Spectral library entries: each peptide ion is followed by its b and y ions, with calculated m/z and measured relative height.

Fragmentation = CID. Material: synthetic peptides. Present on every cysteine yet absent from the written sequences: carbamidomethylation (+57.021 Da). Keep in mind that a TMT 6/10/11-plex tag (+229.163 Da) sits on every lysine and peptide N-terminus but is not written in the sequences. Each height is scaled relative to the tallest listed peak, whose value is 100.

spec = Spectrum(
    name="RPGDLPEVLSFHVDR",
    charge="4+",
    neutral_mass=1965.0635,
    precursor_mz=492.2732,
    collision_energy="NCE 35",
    data=[(175.119, 15, "y1"), (263.640, 19, "y4++"), (290.146, 7, "y2"), (291.824, 6, "y7+++"), (328.190, 38, "b4++"), (337.174, 5, "y5++"), (367.861, 1, "y9+++"), (380.690, 14, "y6++"), (384.732, 7, "b5++"), (386.271, 3, "b1"), (389.214, 27, "y3"), (400.212, 4, "y10+++"), (433.258, 6, "b6++"), (437.233, 11, "y7++"), (437.907, 3, "y11+++"), (476.249, 5, "y12+++"), (483.324, 24, "b2"), (486.767, 4, "y8++"), (497.780, 39, "b7++"), (526.273, 47, "y4"), (527.607, 21, "y14+++"), (540.346, 2, "b3"), (547.314, 100, "b8++"), (559.649, 4, "b13+++"), (597.991, 26, "b14+++"), (599.814, 12, "y10++"), (603.856, 37, "b9++"), (647.372, 38, "b10++"), (655.372, 5, "b4"), (656.356, 14, "y11++"), (673.342, 15, "y5"), (713.870, 1, "y12++"), (720.906, 25, "b11++"), (742.381, 6, "y13++"), (760.374, 29, "y6"), (768.457, 1, "b5"), (790.907, 1, "y14++"), (873.458, 2, "y7"), (972.526, 1, "y8"), (994.552, 2, "b7")]
)

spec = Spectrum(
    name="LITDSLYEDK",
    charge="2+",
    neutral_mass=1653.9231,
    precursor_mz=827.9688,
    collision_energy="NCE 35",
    data=[(343.254, 30, "b1"), (376.276, 62, "y1"), (456.338, 23, "b2"), (491.303, 17, "y2"), (492.266, 2, "y6++"), (557.386, 10, "b3"), (600.303, 1, "y8++"), (620.345, 14, "y3"), (672.413, 100, "b4"), (759.445, 15, "b5"), (783.409, 27, "y4"), (872.529, 15, "b6"), (896.493, 9, "y5"), (983.525, 88, "y6"), (1035.592, 14, "b7"), (1098.552, 16, "y7"), (1164.635, 16, "b8"), (1199.599, 35, "y8"), (1279.662, 52, "b9"), (1312.683, 25, "y9")]
)

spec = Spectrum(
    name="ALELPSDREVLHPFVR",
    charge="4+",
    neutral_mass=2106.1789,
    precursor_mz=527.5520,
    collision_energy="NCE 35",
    data=[(175.119, 2, "y1"), (259.658, 41, "y4++"), (274.187, 4, "y2"), (301.207, 2, "b1"), (384.893, 15, "y9+++"), (414.291, 7, "b2"), (421.256, 13, "y3"), (423.235, 1, "y10+++"), (434.264, 5, "y7++"), (452.246, 1, "y11+++"), (484.597, 30, "y12+++"), (498.785, 3, "y8++"), (518.309, 75, "y4"), (522.291, 6, "y13+++"), (543.334, 35, "b3"), (576.835, 3, "y9++"), (603.000, 2, "y15+++"), (612.007, 2, "b14+++"), (620.840, 11, "b9++"), (634.349, 1, "y10++"), (645.030, 4, "b15+++"), (655.367, 5, "y5"), (656.418, 12, "b4"), (670.375, 20, "b10++"), (677.865, 7, "y11++"), (726.917, 100, "b11++"), (782.933, 2, "y13++"), (795.446, 54, "b12++"), (955.530, 3, "b7")]
)

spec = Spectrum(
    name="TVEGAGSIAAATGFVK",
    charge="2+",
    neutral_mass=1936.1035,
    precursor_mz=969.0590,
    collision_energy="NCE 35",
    data=[(331.218, 15, "b1"), (376.276, 62, "y1"), (430.286, 42, "b2"), (475.344, 24, "y2"), (497.300, 2, "y8++"), (553.842, 1, "y9++"), (559.329, 52, "b3"), (597.358, 2, "y10++"), (616.350, 31, "b4"), (622.413, 16, "y3"), (661.388, 2, "y12++"), (679.434, 87, "y4"), (687.387, 39, "b5"), (689.898, 5, "y13++"), (744.409, 28, "b6"), (754.420, 1, "y14++"), (780.482, 55, "y5"), (803.954, 11, "y15++"), (831.441, 57, "b7"), (851.519, 64, "y6"), (922.556, 76, "y7"), (944.525, 75, "b8"), (993.593, 100, "y8"), (1015.562, 68, "b9"), (1086.599, 54, "b10"), (1106.677, 30, "y9"), (1157.636, 39, "b11"), (1193.709, 27, "y10"), (1250.731, 59, "y11"), (1258.684, 59, "b12"), (1315.706, 10, "b13"), (1321.768, 20, "y12"), (1378.789, 67, "y13"), (1462.774, 26, "b14"), (1507.832, 31, "y14"), (1561.842, 45, "b15"), (1606.900, 15, "y15")]
)